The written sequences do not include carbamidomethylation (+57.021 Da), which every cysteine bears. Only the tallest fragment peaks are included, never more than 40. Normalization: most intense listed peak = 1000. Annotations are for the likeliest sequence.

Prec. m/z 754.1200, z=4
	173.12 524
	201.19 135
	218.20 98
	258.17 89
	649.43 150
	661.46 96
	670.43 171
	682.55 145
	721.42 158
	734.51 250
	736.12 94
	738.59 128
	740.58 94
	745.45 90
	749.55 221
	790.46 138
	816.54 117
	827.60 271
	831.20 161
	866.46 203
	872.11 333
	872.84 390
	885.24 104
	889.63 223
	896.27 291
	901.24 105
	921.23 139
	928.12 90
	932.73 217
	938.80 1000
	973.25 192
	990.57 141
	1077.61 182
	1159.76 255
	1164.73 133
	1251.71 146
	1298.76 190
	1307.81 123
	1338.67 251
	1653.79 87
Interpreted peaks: 173.12 a2, 201.19 b2, 218.20 y2, 258.17 b3, 661.46 y6, 734.51 y14++, 790.46 y7, 827.60 y16++, 872.11 y26+++, 889.63 y8, 901.24 y17++, 938.80 y29+++, 973.25 y19++, 990.57 y9, 1077.61 y10, 1159.76 y23++, 1164.73 y11, 1251.71 y12, 1298.76 y26-H2O++, 1307.81 y26++, 1338.67 y13, 1653.79 y16
Peptide candidates:
  SIGAAPAKSQSASGFGEESSSSTVETKVDAK (99%)
Modified residues: none
Theoretical neutral mass: 3012.4524 Da
Precursor error: -0.5 ppm
Matched intensity: 63%
Backbone bonds with an ion: 17 of 30
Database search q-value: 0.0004
Species: Pogona vitticeps

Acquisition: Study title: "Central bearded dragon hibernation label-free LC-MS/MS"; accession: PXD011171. Taxonomy: Pogona vitticeps. The peptides result from digestion with trypsin. Mass spectrometer used: Orbitrap Fusion Lumos. The fragment scans are low resolution (about ±0.5 m/z).